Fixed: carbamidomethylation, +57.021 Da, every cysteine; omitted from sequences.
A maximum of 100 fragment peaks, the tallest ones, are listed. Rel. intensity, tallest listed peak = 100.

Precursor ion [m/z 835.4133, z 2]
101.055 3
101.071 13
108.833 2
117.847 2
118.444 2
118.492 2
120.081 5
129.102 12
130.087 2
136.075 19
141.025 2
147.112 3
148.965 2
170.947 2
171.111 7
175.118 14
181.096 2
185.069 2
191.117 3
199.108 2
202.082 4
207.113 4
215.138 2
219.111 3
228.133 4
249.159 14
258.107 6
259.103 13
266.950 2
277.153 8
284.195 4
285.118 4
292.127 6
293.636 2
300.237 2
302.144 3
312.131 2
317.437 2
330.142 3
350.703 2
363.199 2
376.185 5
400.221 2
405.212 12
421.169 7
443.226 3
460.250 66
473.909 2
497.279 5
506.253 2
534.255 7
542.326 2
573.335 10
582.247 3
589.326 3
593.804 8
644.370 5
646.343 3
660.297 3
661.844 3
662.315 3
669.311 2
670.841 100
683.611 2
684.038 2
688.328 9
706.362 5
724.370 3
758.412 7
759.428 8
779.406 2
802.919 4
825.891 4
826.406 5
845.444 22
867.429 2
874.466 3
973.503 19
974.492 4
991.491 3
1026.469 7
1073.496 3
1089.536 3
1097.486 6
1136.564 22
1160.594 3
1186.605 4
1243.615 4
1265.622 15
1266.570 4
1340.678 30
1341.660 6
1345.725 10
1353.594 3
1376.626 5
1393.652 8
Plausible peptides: {"LYQEYQSNALPSTR": "99%"}
Modified residues: none
Elemental formula: C73H112N20O25
Calculated mass: 1668.8107 Da
Mass error: +0.8 ppm
From protein: Nuclear/nucleolar GTPase 2 (AXG93_4343s1040, A0A176VU66)
Location: 55-68
Neutral mass: 1668.812 Da
Residues whose order the peaks leave open: L1-Y2, S12-T13
Labelled peaks: 101.07 = imm Q; 136.08 = imm Y; 175.12 = y1; 202.08 = SN internal; 249.16 = a2; 258.11 = QE internal; 277.15 = b2; 292.13 = YQ internal; 312.13 = QSN-H2O internal; 330.14 = QSN internal; 363.20 = y3; 405.21 = b3; 421.17 = YQE internal; 443.23 = y4-NH3; 460.25 = y4; 534.26 = b4; 573.34 = y5; 644.37 = y6; 688.33 = y12-H2O^2; 758.41 = y7; 826.41 = prec-H2O^2; 845.44 = y8; 973.50 = y9; 1097.49 = b9; 1136.56 = y10; 1393.65 = y12

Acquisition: The sample under study is from Marchantia polymorpha. Conditions of this sample: run type: fraction series; material: thallus with rhizoids; pooled conditions: Tak-1, Tak-2, Mpfer-1, Mpmri-1; extract: strong cation exchange fractionation; fraction: SCX fraction 5. The protease here was trypsin. Instrument: Q Exactive Plus; fragmentation: HCD.